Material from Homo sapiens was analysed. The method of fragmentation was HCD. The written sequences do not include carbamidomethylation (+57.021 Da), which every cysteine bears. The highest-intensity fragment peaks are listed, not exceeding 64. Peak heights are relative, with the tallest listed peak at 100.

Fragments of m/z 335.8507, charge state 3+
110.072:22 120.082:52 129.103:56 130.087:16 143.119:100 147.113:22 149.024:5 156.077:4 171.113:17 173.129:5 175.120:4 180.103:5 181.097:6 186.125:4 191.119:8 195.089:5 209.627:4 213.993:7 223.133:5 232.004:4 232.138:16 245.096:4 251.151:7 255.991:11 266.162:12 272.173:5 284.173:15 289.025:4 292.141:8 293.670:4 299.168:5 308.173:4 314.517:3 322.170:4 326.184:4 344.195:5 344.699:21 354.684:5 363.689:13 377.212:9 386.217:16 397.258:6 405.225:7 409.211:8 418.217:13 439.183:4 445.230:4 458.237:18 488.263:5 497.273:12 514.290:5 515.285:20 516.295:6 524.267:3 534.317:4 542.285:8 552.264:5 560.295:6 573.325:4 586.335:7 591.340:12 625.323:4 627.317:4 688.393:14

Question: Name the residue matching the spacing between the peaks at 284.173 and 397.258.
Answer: The spacing comes out at 113.085. That corresponds to leucine or isoleucine (L/I), residue mass 113.084.

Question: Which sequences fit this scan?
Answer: GIM(+15.99)PGHIHK [very high, 99%]

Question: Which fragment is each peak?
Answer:
* 147.113 = y1
* 284.173 = y2
* 397.258 = y3
* 534.317 = y4
* 591.340 = y5
* 688.393 = y6
* 344.699 = y6++
* 418.217 = y7++
* 171.113 = b2
* 129.103 = y1-H2O
* 130.087 = y1-NH3
* 266.162 = y2-H2O
* 386.217 = y7-CH4SO++
* 143.119 = a2
* 314.517 = precursor-CH4SO+++
* 292.141 = PGH internal
* 308.173 = GHI internal
* 405.225 = PGHI internal
* 445.230 = GHIH internal
* 542.285 = PGHIH internal
* 110.072 = imm. H

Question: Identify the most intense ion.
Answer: The signal at m/z 143.119 is annotated a2: the first 2 residues (GI), charge 1+, minus CO.

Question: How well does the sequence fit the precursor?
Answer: The calculated m/z equals 335.8481; accordingly, the error equals +7.6 ppm.